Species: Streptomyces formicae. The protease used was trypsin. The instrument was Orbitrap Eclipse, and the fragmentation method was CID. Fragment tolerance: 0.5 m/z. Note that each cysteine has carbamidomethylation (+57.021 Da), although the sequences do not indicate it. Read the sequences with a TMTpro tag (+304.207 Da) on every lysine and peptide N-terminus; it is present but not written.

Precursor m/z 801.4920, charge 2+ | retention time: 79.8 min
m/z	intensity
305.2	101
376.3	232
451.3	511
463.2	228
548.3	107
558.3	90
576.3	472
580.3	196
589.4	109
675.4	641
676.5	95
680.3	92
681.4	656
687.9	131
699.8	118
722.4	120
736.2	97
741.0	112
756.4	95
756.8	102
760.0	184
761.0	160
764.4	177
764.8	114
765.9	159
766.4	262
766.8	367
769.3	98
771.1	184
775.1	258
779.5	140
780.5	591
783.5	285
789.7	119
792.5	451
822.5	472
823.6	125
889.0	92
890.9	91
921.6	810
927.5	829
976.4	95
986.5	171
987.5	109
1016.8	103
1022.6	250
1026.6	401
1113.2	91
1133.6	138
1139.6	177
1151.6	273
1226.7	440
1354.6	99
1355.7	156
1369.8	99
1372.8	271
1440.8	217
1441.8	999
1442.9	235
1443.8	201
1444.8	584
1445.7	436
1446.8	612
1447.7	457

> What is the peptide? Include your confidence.
* ASLVFVTEK (confident, 99%)

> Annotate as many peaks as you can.
451.3 y1; 580.3 y2; 681.4 y3; 780.5 y4; 927.5 y5; 1026.6 y6; 1139.6 y7; 1226.7 y8; 376.3 b1; 463.2 b2; 576.3 b3; 675.4 b4; 822.5 b5; 921.6 b6; 1022.6 b7; 1151.6 b8; 558.3 b3-H2O; 1133.6 b8-H2O; 548.3 a3; 792.5 prec-H2O++; 676.5 b4 13C; 823.6 b5 13C

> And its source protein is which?
Lipoprotein (KY5_4663c, A0A291QDA6), residues 218 to 226.

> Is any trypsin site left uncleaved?
Missed cleavages: none.

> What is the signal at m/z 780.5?
The signal at m/z 780.5 corresponds to y4, namely the last 4 residues (VTEK), charge 1+.